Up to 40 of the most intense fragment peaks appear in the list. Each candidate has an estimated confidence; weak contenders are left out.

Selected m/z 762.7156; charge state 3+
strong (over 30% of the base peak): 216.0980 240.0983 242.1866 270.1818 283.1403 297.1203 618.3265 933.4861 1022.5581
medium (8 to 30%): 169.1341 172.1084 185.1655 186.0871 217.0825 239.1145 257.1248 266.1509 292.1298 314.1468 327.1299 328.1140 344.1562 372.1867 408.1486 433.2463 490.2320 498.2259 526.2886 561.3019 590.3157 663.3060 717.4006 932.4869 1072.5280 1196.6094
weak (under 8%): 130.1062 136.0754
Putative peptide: [Carbamidomethyl]-VIYQGVNTPGQPVSLEGQQQS
Conf.: 40%
Runners-up: none
Precursor neutral mass: 2285.125 Da
Fragment matches: Y immonium (136.0754); int QG (186.0871); y(2)-H2O (216.0980); y(2)-NH3 (217.0825); a(2) (242.1866); int QQ (257.1248); b(2) (270.1818); int PGQ (283.1403); int YQ (292.1298); int GQQ (314.1468); y(3)-H2O (344.1562); int GVNT (372.1867); b(3) (433.2463); y(4) (490.2320); int PVSLE (526.2886); b(4) (561.3019); b(5) (618.3265); b(6) (717.4006); b(8) (932.4869); y(10) (1072.5280); b(11)-H2O (1196.6094)

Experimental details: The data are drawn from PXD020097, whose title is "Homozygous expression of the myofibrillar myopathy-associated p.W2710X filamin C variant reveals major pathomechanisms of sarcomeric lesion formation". Sample organism: Mus musculus. Protease used: trypsin. Source instrument: Q Exactive.